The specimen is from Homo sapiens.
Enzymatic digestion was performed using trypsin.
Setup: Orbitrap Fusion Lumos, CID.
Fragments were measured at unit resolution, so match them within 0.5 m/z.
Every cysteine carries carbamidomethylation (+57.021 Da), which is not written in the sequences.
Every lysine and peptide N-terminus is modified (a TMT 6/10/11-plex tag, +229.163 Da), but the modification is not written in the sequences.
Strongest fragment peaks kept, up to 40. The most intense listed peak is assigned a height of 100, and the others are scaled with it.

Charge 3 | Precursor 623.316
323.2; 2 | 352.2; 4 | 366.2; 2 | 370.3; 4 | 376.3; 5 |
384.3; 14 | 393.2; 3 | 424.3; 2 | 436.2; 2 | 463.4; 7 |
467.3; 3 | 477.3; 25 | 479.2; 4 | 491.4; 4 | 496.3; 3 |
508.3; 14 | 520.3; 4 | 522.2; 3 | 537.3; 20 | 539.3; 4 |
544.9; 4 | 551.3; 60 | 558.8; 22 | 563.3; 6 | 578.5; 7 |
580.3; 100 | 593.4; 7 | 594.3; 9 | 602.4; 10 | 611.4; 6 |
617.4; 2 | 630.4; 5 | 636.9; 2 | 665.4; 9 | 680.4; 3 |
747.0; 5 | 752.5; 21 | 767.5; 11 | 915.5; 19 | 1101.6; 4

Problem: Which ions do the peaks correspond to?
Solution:
376.3 → y1 +K
491.4 → y2 +D
578.5 → y3 +S
665.4 → y4 +S
752.5 → y5 +S
915.5 → y6 +Y
1101.6 → y7 +W
551.3 → y7++
630.4 → b4
767.5 → b5 +H
384.3 → b5++
477.3 → b6++ +W
558.8 → b7++ +Y
747.0 → b11++
593.4 → b8-H2O++
636.9 → b9-H2O++
680.4 → b10-H2O++
602.4 → b8++ or a4

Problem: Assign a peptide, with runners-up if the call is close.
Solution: SQGQHWYSSSDK - 99%

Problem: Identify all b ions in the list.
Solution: b4, b5, b6, b7 and b11.

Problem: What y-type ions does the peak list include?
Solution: y1, y2, y3, y4, y5, y6 and y7.